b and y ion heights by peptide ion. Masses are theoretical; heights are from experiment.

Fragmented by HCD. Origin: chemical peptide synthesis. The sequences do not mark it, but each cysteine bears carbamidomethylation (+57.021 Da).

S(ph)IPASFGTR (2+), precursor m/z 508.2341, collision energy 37
175.119 17 y1
276.167 2 y2
281.090 2 b2
333.188 9 y3
368.193 47 y7++
480.257 15 y4
567.289 79 y5
638.326 79 y6
735.378 100 y7

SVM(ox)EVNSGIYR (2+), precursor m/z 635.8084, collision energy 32
175.119 8 y1
187.108 20 b2
334.143 18 b3
338.182 14 y2
451.266 4 y3
463.186 14 b4
508.288 16 y4
542.758 11 y9++
562.254 2 b5
595.320 29 y5
709.363 100 y6
808.431 58 y7
937.474 68 y8
1084.509 26 y9

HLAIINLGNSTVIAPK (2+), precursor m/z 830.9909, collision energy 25
147.113 10 y1
244.166 52 y2
251.150 99 b2
315.203 39 y3
322.187 34 b3
435.271 54 b4
548.355 24 b5
617.351 21 b12++
662.398 7 b6
775.482 22 b7
886.499 36 y9
946.547 7 b9
999.583 11 y10
1113.626 54 y11
1226.710 47 y12
1339.794 32 y13
1346.779 39 b13
1410.832 100 y14
1417.816 35 b14
1523.916 8 y15

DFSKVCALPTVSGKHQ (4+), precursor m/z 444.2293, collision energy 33
147.076 41 y1
263.103 17 b2
278.646 20 y5++
284.135 74 y2
285.156 5 y8+++
328.180 8 y6++
350.135 2 b3
369.168 4 b6++
378.704 16 y7++
404.687 4 b7++
412.230 8 y3
427.230 100 y8++
461.229 1 b8++
469.252 27 y4
475.594 1 y13+++
478.230 3 b4
483.772 6 y9++
504.605 9 y14+++
519.291 3 y10++
556.284 100 y5
560.279 6 b10++
577.298 3 b5
599.306 5 y11++
648.840 3 y12++
655.352 43 y6
737.329 3 b6
756.400 27 y7
808.366 14 b7
853.453 27 y8
921.450 5 b8
966.537 1 y9
1037.574 1 y10

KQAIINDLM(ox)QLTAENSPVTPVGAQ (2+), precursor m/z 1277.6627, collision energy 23
147.076 2 y1
275.135 2 y3
441.282 7 b4
471.256 100 y5
554.366 9 b5
572.304 37 y6
668.409 2 b6
768.425 37 y8
783.436 5 b7
855.457 11 y9
893.954 6 b16++
896.520 5 b8
969.500 9 y10
992.014 6 b18++
1042.538 11 b19++
1043.555 6 b9
1091.065 4 b20++
1098.543 8 y11
1140.599 23 b21++
1169.110 5 b22++
1169.580 13 y12
1171.614 7 b10
1204.628 27 b23++
1270.627 5 y13
1284.698 8 b11
1385.746 6 b12
1456.783 5 b13
1585.825 3 b14

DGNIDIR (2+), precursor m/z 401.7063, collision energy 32
173.056 16 b2
175.119 21 y1
287.099 11 b3
288.203 100 y2
403.230 36 y3
516.314 12 y4
630.357 11 y5
687.378 2 y6

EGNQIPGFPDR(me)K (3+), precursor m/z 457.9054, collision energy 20
265.158 6 y4++
301.114 1 b3
367.203 3 y6++
415.730 100 y7++
429.173 2 b4
472.272 23 y8++
529.309 10 y4
536.301 4 y9++
542.257 2 b5
593.322 3 y10++
621.833 3 y11++
696.331 3 b7
733.399 2 y6
830.452 5 y7